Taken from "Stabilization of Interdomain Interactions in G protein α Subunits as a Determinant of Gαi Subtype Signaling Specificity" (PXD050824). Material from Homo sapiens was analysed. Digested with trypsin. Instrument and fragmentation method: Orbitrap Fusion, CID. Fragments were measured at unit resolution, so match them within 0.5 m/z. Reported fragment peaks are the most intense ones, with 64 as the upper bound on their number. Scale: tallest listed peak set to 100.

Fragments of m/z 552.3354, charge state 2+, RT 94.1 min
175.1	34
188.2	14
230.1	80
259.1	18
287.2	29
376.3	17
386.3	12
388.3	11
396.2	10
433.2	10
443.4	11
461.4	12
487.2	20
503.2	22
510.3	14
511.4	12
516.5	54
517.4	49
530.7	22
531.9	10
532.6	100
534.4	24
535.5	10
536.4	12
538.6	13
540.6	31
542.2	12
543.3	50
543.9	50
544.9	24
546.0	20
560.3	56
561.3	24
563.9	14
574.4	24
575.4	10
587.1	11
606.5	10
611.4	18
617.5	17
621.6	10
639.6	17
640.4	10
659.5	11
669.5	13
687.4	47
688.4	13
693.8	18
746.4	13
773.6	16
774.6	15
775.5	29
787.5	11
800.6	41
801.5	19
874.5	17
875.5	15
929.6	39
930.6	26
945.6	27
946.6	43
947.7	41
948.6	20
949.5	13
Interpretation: [TMT6plex]-SAVSILER
Probability correct: 99%
Modifications: a TMT 6/10/11-plex tag on the N-terminus
Molecular formula: C45[13C]4H87N12[15N]O15
Calculated mass: 1102.6549 Da
Mass error: +1.2 ppm
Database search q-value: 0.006
Residues the ladder does not order: none
Fragment assignments:
* 175.1 = y1
* 287.2 = y2-NH3
* 388.3 = b2
* 487.2 = b3
* 543.3 = parent-H2O^2+
* 574.4 = b4
* 575.4 = b4 isotope
* 617.5 = y5
* 659.5 = a5
* 669.5 = b5-H2O
* 687.4 = b5
* 688.4 = b5 isotope
* 787.5 = y7
* 800.6 = b6
* 801.5 = b6 isotope
* 929.6 = b7
* 930.6 = b7 isotope